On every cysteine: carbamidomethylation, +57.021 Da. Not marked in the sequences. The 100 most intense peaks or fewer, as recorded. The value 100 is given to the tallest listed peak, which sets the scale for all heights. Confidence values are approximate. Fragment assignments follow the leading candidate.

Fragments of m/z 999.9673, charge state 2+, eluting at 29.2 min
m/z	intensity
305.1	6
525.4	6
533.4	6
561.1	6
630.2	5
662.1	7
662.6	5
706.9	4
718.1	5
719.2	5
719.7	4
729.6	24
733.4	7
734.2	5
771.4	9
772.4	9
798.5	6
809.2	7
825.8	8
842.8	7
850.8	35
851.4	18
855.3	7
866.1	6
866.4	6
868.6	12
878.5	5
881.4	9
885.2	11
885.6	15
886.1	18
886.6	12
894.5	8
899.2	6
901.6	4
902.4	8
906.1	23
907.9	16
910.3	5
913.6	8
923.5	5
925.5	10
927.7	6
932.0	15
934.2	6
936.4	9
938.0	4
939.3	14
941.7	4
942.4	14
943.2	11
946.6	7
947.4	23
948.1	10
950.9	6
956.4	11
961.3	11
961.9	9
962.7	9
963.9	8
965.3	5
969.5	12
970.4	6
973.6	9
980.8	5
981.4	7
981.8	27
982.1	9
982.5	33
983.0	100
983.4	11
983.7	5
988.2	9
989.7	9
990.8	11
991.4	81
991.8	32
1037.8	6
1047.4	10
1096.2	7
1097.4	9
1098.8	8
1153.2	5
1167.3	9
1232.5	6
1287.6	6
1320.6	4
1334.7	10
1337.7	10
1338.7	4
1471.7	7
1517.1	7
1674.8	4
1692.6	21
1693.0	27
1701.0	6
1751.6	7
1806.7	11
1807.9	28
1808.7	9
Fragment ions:
p-H2O 2+: 991.4
y15 2+: 850.8
p-NH3 2+: 991.8
b17-NH3: 1807.9
b17-H2O: 1806.7
y9: 1047.4
b12: 1337.7
b17-NH3 isotope: 1808.7
y6: 662.1
y7: 809.2
y8: 946.6
b5: 525.4
y11: 1232.5
b12-NH3: 1320.6
b12 isotope: 1338.7
Interpretation: QGLPEQNGKTHFEAGDDR
Posterior probability: 99%
Elemental formula: C83H127N27O31 | Calculated monoisotopic mass: 1997.9191 Da | Precursor mass error: +0.5 ppm | Share of listed intensity explained: 22% | Cleavages seen: 7 of 17 | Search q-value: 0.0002 | Precursor neutral mass: 1997.920 Da

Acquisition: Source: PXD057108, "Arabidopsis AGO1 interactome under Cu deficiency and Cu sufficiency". The sample is from Arabidopsis thaliana. The sample: strain: Col-0; material: seedlings; time: 12 days growth; extract: Strep-Tactin affinity purification of TST-AGO1 complexes. Peptides were produced with trypsin as the protease. Run on Orbitrap Fusion, fragmented with CID. MS2 resolution: low (0.5 m/z tolerance).